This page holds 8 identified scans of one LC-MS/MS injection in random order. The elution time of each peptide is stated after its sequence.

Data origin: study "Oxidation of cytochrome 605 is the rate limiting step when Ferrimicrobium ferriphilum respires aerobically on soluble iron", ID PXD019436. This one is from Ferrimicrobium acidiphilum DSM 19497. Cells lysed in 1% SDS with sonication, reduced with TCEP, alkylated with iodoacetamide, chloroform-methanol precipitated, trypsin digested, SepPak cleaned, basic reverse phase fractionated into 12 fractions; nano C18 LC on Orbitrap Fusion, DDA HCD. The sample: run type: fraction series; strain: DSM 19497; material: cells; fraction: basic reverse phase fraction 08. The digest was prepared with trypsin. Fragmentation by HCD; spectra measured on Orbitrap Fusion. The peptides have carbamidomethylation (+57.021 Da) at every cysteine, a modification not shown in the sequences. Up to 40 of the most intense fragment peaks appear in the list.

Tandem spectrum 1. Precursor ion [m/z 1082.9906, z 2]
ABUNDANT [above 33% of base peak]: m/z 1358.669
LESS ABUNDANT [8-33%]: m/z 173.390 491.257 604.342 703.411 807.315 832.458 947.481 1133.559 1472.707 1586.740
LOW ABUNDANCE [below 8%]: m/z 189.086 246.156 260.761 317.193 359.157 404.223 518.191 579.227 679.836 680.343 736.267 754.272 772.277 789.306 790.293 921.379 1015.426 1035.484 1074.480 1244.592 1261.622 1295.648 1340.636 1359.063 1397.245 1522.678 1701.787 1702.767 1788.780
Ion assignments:
mz,ion
246.156,y2
317.193,y3
404.223,y4
491.257,y5
604.342,y6
703.411,y7
832.458,y8
947.481,y9
1133.559,y10
1261.622,y11
1358.669,y12
679.836,y12^2
1472.707,y13
1586.740,y14
1701.787,y15
189.086,b2
579.227,b6
807.315,b8
1244.592,y11-NH3
359.157,b4-H2O
789.306,b8-H2O
790.293,b8-NH3
1074.480,precursor-NH3^2
680.343,y12^2 isotope
Best match: STTSSDNNPQWDEVLSSAAR 99%
RT (min): 33.5

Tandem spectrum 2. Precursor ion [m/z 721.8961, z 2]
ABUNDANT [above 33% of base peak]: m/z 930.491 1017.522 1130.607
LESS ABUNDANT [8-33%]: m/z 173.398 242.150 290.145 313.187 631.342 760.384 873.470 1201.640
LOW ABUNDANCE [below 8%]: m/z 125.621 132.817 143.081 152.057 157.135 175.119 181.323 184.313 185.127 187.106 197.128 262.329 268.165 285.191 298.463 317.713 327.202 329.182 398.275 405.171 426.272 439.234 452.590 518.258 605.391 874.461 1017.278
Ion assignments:
mz,ion
175.119,y1
290.145,y2
405.171,y3
518.258,y4
631.342,y5
760.384,y6
873.470,y7
930.491,y8
1017.522,y9
1130.607,y10
1201.640,y11
143.081,b2
242.150,b3
313.187,b4
426.272,b5
285.191,a4
398.275,a5
157.135,int AI-CO
185.127,int AI
329.182,int AISG
Best match: AAVAISGIEILDDR 99%
RT (min): 37.0

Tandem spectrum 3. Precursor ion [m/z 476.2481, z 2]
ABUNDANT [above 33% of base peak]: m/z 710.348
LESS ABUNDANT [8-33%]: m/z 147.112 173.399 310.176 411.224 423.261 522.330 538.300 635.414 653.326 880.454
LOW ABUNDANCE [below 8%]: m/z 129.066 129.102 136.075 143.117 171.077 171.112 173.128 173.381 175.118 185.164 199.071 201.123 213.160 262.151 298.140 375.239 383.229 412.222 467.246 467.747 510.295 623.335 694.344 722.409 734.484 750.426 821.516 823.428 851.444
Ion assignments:
mz,ion
175.118,y1
262.151,y2
375.239,y3
538.300,y4
653.326,y5
710.348,y6
823.428,y7
412.222,y7^2
880.454,y8
129.066,b2
467.246,precursor-H2O^2
143.117,int GI-CO
171.112,int GI
173.128,int LS-CO
201.123,int LS
136.075,Imm-Y
467.747,precursor-H2O^2 isotope
Best match: AGIGDYLSR 99%
RT (min): 29.4

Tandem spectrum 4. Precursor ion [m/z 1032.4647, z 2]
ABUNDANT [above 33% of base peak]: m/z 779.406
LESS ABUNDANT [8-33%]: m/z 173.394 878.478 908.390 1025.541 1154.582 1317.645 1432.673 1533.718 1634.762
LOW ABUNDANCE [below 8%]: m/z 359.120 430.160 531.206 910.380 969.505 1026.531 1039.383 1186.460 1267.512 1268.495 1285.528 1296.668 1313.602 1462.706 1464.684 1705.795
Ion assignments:
mz,ion
779.406,y7
878.478,y8
1025.541,y9
1154.582,y10
1317.645,y11
1432.673,y12
1533.718,y13
1634.762,y14
1705.795,y15
359.120,b3
430.160,b4
531.206,b5
1039.383,b9
1186.460,b10
1285.528,b11
1267.512,b11-H2O
1268.495,b11-NH3
Best match: DNEATTDYEFVPFSATTR 99%
RT (min): 37.6

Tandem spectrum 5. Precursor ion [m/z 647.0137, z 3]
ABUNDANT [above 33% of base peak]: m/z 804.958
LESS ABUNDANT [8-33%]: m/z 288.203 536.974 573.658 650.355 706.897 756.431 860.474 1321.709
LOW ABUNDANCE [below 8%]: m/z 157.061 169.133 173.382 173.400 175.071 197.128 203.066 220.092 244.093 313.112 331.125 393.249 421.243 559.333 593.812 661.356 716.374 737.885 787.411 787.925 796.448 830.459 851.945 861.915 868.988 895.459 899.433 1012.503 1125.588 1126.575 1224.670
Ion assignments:
mz,ion
288.203,y2
559.333,y4
593.812,y10^2
650.355,y11^2
706.897,y12^2
756.431,y13^2
804.958,y14^2
536.974,y14^3
868.988,y15^2
203.066,b2
331.125,b3
796.448,y14-NH3^2
860.474,y15-NH3^2
313.112,b3-H2O
175.071,a2
169.133,int PV-CO
197.128,int PV
244.093,int DQ
Best match: SDQPVIINLEGVDRDLR 99%
RT (min): 34.8

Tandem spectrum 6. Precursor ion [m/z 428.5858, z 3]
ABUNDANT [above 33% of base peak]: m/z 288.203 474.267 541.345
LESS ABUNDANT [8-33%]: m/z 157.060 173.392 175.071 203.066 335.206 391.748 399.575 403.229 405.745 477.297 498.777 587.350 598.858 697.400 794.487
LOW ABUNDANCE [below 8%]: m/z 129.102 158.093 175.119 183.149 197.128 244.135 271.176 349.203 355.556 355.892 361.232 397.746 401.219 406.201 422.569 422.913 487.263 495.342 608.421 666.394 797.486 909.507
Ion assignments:
mz,ion
175.119,y1
288.203,y2
403.229,y3
474.267,y4
587.350,y5
797.486,y7
477.297,y8^2
541.345,y9^2
361.232,y9^3
598.858,y10^2
399.575,y10^3
203.066,b2
487.263,b4
244.135,b4^2
697.400,b6
349.203,b6^2
405.745,b7^2
498.777,b9^2
158.093,y1-NH3
271.176,y2-NH3
175.071,a2
422.913,precursor-NH3^3
495.342,int KRPL
Best match: SDKRPLLADLR 99%
RT (min): 23.5

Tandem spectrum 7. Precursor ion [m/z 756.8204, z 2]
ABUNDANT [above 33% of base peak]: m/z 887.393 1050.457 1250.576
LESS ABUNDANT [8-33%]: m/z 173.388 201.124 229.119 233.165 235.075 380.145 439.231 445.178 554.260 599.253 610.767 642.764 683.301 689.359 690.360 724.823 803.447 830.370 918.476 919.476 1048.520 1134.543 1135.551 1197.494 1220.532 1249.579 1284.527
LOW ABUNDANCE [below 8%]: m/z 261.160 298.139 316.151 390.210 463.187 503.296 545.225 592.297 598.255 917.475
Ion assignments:
mz,ion
439.231,y3
554.260,y4
683.301,y5
830.370,y6
887.393,y7
1050.457,y8
1197.494,y9
599.253,y9^2
1284.527,y10
642.764,y10^2
229.119,b2
316.151,b3
463.187,b4
1220.532,y10-CH4SO
610.767,y10-CH4SO^2
298.139,b3-H2O
445.178,b4-H2O
201.124,a2
724.823,precursor-CH4SO^2
235.075,int SM[+15.9949]
380.145,int DYT
Best match: DLSM[+15.9949]YGFEDYTR 99%
RT (min): 34.9

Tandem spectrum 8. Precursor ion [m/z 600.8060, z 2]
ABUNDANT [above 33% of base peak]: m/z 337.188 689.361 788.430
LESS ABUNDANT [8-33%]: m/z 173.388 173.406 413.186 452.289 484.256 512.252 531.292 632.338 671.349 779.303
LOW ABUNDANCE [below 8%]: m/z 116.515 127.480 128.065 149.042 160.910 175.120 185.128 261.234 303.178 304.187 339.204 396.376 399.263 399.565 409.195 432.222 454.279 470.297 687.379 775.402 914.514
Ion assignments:
mz,ion
175.120,y1
303.178,y2
432.222,y3
531.292,y4
632.338,y5
689.361,y6
788.430,y7
413.186,b4
512.252,b5
671.349,y6-H2O
Best match: [-17.0265]-QLGMVGTVEQR 99%
RT (min): 34.6